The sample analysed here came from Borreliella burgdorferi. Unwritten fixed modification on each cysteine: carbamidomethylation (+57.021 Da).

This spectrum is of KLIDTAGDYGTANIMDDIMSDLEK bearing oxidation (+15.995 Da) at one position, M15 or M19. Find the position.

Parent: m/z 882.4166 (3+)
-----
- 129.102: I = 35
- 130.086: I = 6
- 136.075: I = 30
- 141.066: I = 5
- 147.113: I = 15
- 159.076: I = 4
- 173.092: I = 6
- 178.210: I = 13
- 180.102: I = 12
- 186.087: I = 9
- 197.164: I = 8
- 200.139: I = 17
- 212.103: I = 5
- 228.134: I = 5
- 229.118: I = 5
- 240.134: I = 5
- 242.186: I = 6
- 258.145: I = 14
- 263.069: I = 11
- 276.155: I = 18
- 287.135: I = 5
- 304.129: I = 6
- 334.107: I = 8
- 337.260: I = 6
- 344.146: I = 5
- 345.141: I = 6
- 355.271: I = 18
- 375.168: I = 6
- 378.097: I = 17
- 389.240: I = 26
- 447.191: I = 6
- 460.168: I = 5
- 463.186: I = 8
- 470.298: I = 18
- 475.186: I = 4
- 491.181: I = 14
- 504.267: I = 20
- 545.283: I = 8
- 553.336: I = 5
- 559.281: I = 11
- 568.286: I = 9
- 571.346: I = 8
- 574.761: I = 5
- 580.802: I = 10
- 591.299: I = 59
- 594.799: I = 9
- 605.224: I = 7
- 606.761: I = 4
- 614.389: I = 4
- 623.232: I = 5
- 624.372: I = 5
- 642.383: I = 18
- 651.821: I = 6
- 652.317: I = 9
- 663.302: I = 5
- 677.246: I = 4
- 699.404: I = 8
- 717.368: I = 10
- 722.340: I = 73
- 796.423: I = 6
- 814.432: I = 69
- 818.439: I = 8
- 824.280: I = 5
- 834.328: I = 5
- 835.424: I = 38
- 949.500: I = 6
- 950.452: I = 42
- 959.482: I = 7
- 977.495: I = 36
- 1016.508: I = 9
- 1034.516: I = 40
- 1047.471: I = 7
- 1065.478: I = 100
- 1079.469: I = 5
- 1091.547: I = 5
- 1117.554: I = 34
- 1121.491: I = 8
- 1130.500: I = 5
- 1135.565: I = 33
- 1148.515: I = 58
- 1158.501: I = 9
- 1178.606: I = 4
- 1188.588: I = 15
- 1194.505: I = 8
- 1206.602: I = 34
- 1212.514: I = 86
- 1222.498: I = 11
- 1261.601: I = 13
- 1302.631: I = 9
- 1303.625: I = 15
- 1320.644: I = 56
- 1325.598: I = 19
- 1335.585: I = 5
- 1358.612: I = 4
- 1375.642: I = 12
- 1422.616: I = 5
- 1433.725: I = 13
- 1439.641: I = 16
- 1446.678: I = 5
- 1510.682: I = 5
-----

The modification lies on M15, hence KLIDTAGDYGTANIM(+15.99)DDIMSDLEK. The observation of y6 at 722.340, y8 at 950.452 and y9 at 1065.478 is consistent with M15 and inconsistent with M19.

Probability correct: 0.99
Assignments: 129.102 = y1-H2O, 130.086 = y1-NH3, 136.075 = imm Y, 141.066 = internal-GT-H2O, 147.113 = y1, 159.076 = internal-GT, 173.092 = internal-TA, 186.087 = internal-AN, 200.139 = internal-NI-CO, 228.134 = internal-NI, 229.118 = internal-ID, 242.186 = b2, 258.145 = y2-H2O, 263.069 = internal-M(+15.99)D, 276.155 = y2, 287.135 = internal-TAN, 334.107 = internal-MSD, 337.260 = b3-H2O, 344.146 = internal-DDI, 345.141 = internal-DTAG, 355.271 = b3, 375.168 = internal-NIM(+15.99), 378.097 = internal-M(+15.99)DD, 389.240 = y3, 447.191 = internal-DIMS, 470.298 = b4, 475.186 = internal-DDIM, 491.181 = internal-IM(+15.99)DD, 504.267 = y4, 553.336 = b5-H2O, 559.281 = b11-H2O++, 568.286 = b11++, 571.346 = b5, 574.761 = y10-CH4SO++, 591.299 = y5, 594.799 = b12-H2O++, 606.761 = y10++, 614.389 = a6, 624.372 = b6-H2O, 642.383 = b6, 651.821 = b13-H2O++, 652.317 = b13-NH3++, 663.302 = y11++, 699.404 = b7, 717.368 = b14++, 722.340 = y6, 796.423 = b8-H2O, 814.432 = b8, 835.424 = y7, 949.500 = a9, 950.452 = y8, 959.482 = b9-H2O, 977.495 = b9, 1016.508 = b10-H2O, 1034.516 = b10, 1047.471 = y9-H2O, 1065.478 = y9, 1079.469 = y20-H2O++, 1117.554 = b11-H2O, 1135.565 = b11, 1148.515 = y10-CH4SO, 1178.606 = a12, 1188.588 = b12-H2O, 1194.505 = y10-H2O, 1206.602 = b12, 1212.514 = y10, 1261.601 = y11-CH4SO, 1302.631 = b13-H2O, 1303.625 = b13-NH3, 1320.644 = b13, 1325.598 = y11, 1375.642 = y12-CH4SO, 1422.616 = y12-NH3, 1433.725 = b14, 1439.641 = y12, 1446.678 = y13-CH4SO, 1510.682 = y13